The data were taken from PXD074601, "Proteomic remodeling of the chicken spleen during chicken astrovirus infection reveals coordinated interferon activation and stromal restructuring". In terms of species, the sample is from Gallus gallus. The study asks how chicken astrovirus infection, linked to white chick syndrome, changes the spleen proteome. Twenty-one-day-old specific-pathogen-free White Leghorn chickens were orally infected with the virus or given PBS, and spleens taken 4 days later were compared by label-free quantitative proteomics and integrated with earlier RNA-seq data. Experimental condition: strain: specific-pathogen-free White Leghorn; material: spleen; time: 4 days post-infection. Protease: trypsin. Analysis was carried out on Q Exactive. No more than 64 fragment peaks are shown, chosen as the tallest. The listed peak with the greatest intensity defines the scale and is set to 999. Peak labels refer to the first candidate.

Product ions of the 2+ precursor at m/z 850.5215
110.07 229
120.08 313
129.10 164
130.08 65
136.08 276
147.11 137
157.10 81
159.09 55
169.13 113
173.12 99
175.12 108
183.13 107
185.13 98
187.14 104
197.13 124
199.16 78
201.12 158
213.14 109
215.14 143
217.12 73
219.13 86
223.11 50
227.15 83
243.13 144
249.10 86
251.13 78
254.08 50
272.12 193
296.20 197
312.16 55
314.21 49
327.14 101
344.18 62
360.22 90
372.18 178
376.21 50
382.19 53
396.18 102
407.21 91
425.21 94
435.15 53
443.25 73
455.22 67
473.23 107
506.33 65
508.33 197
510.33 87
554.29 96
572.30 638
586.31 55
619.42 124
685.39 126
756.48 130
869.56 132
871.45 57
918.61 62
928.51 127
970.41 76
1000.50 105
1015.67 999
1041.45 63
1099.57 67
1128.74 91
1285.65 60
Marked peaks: 147.11 = y1+, 918.61 = y8+, 1015.67 = y9+, 508.33 = y9++, 1128.74 = y10+, 314.21 = b3+, 443.25 = b4+, 572.30 = b5+, 685.39 = b6+, 296.20 = b3-H2O+, 554.29 = b5-H2O+, 344.18 = TLE internal, 372.18 = LEE internal, 473.23 = TLEE internal, 506.33 = PPVLV internal, 619.42 = PPVLVL internal, 110.07 = immonium H
Top candidate: VTLEELPPVLVLHLK - highly likely
Modified residues: none; Elemental formula: C81H138N18O21; Precursor mass error: +0.0 ppm; Explained intensity: 42%; Cleavages seen: 6 of 14; Source protein: Ubiquitin carboxyl-terminal hydrolase 10 (USP10, Q5ZJN4); Protein positions: 660-674; Species: Gallus gallus; Neutral mass: 1699.028 Da; Stretches of unproven order: V1-L3, P8-L14